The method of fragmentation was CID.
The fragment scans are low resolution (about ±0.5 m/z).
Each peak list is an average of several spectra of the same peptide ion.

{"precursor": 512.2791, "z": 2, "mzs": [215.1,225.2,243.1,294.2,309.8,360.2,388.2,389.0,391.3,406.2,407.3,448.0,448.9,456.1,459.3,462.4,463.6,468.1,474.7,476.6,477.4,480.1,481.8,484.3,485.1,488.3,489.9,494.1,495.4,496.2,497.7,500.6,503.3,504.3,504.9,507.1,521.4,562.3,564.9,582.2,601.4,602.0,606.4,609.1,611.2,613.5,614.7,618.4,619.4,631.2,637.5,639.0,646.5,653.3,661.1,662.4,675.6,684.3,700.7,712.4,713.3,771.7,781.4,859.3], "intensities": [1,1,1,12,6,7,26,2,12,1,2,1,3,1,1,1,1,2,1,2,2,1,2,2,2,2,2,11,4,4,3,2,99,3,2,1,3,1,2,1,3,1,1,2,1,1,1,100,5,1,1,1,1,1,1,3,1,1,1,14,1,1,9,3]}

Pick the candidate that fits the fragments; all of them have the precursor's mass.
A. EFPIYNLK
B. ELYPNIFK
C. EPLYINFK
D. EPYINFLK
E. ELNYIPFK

B = ELYPNIFK.

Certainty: near certain
Interpreted peaks: y2 (294.2), y4 (521.4), y5 (618.4), y5++ (309.8), y6 (781.4), y6++ (391.3), y5-NH3 (601.4), b3-H2O (388.2), b6-H2O (712.4), y5 isotope (619.4), b6-H2O isotope (713.3)